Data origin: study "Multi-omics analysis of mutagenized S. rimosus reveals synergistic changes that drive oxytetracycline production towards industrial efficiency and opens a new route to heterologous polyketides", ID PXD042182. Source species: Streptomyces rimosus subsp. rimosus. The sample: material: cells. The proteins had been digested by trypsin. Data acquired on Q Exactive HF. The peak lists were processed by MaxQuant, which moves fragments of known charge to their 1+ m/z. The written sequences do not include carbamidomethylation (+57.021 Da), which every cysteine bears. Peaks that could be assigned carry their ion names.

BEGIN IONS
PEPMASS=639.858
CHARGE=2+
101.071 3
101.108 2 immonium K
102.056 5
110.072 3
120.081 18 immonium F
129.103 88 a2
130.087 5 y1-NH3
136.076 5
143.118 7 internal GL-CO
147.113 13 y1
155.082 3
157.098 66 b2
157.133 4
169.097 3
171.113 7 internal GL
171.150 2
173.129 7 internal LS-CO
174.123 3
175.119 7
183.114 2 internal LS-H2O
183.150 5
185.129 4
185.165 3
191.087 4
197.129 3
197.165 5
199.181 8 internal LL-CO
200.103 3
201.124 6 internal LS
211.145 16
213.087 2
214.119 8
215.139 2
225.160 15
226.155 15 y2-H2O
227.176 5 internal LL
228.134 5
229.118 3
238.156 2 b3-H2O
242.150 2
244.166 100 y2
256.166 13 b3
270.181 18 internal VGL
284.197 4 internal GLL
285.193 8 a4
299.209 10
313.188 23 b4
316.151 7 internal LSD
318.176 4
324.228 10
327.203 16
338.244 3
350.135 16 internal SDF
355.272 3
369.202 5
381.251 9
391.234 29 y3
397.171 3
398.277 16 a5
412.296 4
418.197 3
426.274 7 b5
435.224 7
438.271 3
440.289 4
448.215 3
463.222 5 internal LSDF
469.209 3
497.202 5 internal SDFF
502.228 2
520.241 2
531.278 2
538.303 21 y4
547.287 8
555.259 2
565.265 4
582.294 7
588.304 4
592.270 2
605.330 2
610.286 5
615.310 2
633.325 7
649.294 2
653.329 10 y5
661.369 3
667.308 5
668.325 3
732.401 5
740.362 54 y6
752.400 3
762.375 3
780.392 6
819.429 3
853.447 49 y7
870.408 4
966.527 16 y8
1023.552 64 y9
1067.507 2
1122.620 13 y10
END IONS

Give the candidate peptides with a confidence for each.
GVVGLLSDFFPK (99%)